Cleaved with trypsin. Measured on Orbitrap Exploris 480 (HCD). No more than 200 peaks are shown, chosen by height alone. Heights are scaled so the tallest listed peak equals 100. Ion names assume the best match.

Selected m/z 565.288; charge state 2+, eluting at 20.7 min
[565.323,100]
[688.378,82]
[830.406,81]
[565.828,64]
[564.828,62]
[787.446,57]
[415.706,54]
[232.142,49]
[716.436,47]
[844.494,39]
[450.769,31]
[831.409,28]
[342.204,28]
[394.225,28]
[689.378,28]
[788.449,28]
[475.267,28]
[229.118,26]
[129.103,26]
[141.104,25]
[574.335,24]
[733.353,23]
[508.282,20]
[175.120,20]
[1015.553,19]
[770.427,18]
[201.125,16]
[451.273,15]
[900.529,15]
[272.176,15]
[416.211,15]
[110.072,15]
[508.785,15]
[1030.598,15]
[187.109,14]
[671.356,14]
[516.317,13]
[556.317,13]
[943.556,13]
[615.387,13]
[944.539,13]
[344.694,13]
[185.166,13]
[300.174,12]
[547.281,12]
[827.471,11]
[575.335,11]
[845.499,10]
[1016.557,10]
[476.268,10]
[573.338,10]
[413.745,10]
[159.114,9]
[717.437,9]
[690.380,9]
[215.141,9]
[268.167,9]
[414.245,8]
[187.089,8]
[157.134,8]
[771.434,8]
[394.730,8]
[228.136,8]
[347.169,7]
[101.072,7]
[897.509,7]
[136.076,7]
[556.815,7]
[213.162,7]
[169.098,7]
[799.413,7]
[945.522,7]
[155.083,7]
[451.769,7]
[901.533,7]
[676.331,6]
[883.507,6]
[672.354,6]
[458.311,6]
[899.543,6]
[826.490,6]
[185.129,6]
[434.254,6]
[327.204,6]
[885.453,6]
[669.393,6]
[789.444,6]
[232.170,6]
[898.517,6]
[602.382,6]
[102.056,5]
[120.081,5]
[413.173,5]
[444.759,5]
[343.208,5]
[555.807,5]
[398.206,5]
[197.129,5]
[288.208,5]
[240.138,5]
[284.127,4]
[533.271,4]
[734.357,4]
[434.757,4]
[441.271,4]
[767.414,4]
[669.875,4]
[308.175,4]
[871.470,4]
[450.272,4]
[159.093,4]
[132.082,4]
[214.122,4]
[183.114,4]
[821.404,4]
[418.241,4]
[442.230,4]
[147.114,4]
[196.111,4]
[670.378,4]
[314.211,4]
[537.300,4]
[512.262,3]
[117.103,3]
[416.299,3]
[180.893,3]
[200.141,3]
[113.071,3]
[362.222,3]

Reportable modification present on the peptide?
None to report.

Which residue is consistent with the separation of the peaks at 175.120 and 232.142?
Delta = 57.022; match: glycine (G) (residue mass 57.021).

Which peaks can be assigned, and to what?
175.12: y1 +R, 232.14: y2 +G, 418.24: y4 +VS, 676.33: y6 +EE, 733.35: y7 +G, 830.41: y8 +P, 415.71: y8^2, 300.17: b2 +LW, 272.18: a2, 284.13: PGE internal, 102.06: E immonium, 159.09: W immonium, 416.21: y8^2 iso1, 734.36: y7 iso1, 831.41: y8 iso1

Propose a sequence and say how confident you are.
LWPGEEVSGR (99%)
Probably mixed in: VSVQTVEVIR [z=2] - 187.11: b2, 516.32: y4, 615.39: y5, 716.44: y6, 844.49: y7, 1030.60: y9